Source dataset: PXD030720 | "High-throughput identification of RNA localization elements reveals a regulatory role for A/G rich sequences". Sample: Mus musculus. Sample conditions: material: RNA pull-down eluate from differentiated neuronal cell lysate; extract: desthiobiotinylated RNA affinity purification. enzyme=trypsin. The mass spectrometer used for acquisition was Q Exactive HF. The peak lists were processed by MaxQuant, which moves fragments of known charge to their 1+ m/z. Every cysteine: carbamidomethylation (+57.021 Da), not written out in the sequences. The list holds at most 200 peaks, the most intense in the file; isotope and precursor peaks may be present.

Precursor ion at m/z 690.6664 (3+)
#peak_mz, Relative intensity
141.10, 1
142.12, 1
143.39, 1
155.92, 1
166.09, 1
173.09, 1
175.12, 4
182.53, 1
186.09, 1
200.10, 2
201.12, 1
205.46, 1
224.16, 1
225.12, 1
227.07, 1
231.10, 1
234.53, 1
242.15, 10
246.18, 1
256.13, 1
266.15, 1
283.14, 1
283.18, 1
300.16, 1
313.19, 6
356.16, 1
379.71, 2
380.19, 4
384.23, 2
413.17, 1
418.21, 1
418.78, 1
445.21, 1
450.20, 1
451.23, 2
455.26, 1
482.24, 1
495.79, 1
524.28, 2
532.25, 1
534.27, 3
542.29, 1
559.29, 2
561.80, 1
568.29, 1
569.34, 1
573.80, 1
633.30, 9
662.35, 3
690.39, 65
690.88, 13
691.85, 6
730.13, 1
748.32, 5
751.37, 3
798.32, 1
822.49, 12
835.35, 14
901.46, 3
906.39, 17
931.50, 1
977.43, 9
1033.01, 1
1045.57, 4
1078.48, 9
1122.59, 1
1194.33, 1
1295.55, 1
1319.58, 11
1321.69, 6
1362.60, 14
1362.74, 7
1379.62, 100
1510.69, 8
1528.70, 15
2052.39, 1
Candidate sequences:
- IQAAASPPANATAASDTNAGDR, probability 0.99
Calculated mass: 2068.9774 Da
Precursor mass error: -0.0 ppm
Backbone bonds with an ion: 14 of 21
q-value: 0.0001
Protein's organism: Mus musculus
Precursor neutral mass: 2068.977 Da
Peak labels: 175.12 (y1) | 418.21 (y4) | 532.25 (y5) | 633.30 (y6) | 748.32 (y7) | 835.35 (y8) | 906.39 (y9) | 977.43 (y10) | 1078.48 (y11) | 1528.70 (y16) | 242.15 (b2) | 313.19 (b3) | 384.23 (b4) | 455.26 (b5) | 542.29 (b6) | 1510.69 (y16-H2O) | 225.12 (b2-NH3) | 524.28 (b6-H2O) | 256.13 (internal ASP) | 266.15 (internal PPA) | 283.14 (internal PAN) | 380.19 (internal PPAN) | 451.23 (internal PPANA)